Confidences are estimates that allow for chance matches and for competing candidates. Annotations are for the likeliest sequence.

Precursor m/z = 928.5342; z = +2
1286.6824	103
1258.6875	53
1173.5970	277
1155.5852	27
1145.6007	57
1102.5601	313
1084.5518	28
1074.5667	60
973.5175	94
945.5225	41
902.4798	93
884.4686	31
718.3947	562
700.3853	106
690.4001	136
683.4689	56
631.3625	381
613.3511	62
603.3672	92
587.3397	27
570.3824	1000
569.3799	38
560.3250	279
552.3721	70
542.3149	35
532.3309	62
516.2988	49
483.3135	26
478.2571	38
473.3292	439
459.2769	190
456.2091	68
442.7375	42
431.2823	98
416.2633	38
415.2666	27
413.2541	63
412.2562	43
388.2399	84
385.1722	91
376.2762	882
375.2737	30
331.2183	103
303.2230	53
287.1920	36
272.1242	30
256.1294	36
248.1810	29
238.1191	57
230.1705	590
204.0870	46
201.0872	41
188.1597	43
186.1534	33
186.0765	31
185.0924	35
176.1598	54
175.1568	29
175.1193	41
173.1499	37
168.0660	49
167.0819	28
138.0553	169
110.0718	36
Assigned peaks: 376.28: y1 +K[TMT6plex] | 473.33: y2 +P | 570.38: y3 +P | 683.47: y4 +L | 613.35: y10++ | 331.22: b1 +[TMT6plex]-T | 388.24: b2 +G | 459.28: b3 +A | 560.33: b4 +T | 631.36: b5 +A | 718.39: b6 +S | 902.48: b8 +PS | 973.52: b9 +A | 1102.56: b10 +E | 1173.60: b11 +A | 1286.68: b12 +L | 552.37: y3-H2O | 542.31: b4-H2O | 700.39: b6-H2O | 884.47: b8-H2O | 1084.55: b10-H2O | 1155.59: b11-H2O | 303.22: a1 | 431.28: a3 | 532.33: a4 | 603.37: a5 | 690.40: a6 | 945.52: a9 | 1074.57: a10 | 1145.60: a11 | 1258.69: a12 | 167.08: internal SP-H2O | 185.09: internal SP | 201.09: internal AE | 238.12: internal ASP-H2O | 256.13: internal ASP | 272.12: internal SPS | 385.17: internal PSAE | 456.21: internal PSAEA | 230.17: whole tag
Top candidate: [TMT6plex]-TGATASPSAEALPPK[TMT6plex]
Probability: 0.99
Alternative assignments: n/a
Modifications: a TMT 6/10/11-plex tag on the N-terminus and a TMT 6/10/11-plex tag on K15 | Molecular formula: C76[13C]8H140N18[15N]2O26 | Calculated monoisotopic mass: 1855.0457 Da | Mass error: +4.4 ppm | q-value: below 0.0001 | Protein match: A-kinase anchor protein 1, mitochondrial (Akap1, O08715) | Protein positions: 373-387 | Species: Mus musculus | Neutral mass: 1855.054 Da | Residues whose order the peaks leave open: P7-S8

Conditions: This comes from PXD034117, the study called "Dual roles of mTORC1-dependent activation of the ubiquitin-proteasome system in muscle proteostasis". organism=Mus musculus. Sample conditions: material: skeletal muscle. Protease for the digest: trypsin. The mass spectrometer used for acquisition was Q Exactive HF.